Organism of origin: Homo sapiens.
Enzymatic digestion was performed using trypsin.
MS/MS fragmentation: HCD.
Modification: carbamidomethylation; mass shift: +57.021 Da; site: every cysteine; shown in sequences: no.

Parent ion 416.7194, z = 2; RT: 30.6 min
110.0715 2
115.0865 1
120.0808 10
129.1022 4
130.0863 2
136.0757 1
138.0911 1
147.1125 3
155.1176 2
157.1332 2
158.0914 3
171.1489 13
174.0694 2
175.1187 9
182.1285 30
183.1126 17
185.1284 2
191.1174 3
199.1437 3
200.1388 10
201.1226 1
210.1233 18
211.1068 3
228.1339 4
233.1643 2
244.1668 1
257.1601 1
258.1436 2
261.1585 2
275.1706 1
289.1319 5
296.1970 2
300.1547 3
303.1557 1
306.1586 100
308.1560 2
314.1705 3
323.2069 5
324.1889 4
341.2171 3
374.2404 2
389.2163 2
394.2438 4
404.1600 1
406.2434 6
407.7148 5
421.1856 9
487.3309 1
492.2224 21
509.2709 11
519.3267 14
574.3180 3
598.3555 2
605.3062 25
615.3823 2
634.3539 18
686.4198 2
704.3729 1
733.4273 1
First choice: QVIADMR
Confidence: secure
Runners-up: none in contention
Calculated mass: 831.4273 Da; Precursor error: -3.6 ppm; Explained intensity: 60%; Precursor neutral mass: 831.424 Da
Interpreted peaks: 157.1332: internal IA-CO; 158.0914: y1-NH3; 175.1187: y1; 185.1284: internal IA; 200.1388: a2; 210.1233: b2-H2O; 211.1068: b2-NH3; 228.1339: b2; 289.1319: y2-NH3; 300.1547: internal IAD; 303.1557: y5²⁺; 306.1586: y2; 323.2069: b3-H2O; 324.1889: b3-NH3; 341.2171: b3; 394.2438: b4-H2O; 404.1600: y3-NH3; 407.7148: p-H2O²⁺; 421.1856: y3; 492.2224: y4; 509.2709: b5-H2O; 605.3062: y5; 704.3729: y6